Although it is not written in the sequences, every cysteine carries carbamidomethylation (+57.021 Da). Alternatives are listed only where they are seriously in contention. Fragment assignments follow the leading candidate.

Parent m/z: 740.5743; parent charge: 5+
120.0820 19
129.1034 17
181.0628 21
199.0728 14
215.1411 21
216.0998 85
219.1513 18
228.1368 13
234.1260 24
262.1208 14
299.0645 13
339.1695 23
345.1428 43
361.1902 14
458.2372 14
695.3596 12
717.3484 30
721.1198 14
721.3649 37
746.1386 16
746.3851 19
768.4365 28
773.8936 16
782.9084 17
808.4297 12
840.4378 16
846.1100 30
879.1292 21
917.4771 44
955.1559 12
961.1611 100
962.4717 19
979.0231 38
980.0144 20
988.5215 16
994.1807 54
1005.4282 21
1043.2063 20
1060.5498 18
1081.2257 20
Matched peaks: y26+++ = 961.1611, b2 = 216.0998, y27+++ = 994.1807, y25+++ = 917.4771, b3 = 345.1428, y18++ = 979.0231, y13++ = 717.3484, y23+++ = 846.1100, internal-NF-CO = 234.1260, y24+++ = 879.1292, y28+++ = 1043.2063, y29+++ = 1081.2257, immonium F = 120.0820, y19++ = 1060.5498, y1-H2O = 129.1034, y14++ = 773.8936, y10+++ = 361.1902, b2-NH3 = 199.0728, internal-NF = 262.1208, b4 = 458.2372, internal-LN = 228.1368, y7 = 695.3596
Top hit: SQELNFVMDVNSSKYPSLLLHSQEEKTSTATSK
P(correct): 90%
PTMs: none
Formula: C159H256N42O57S
Theoretical neutral mass: 3697.8145 Da
Mass error: +5.6 ppm
Bonds covered: 15 of 32
Precursor neutral mass: 3697.835 Da

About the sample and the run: Sample organism: Homo sapiens. The proteins underwent trypsin digestion. The fragmentation method was HCD.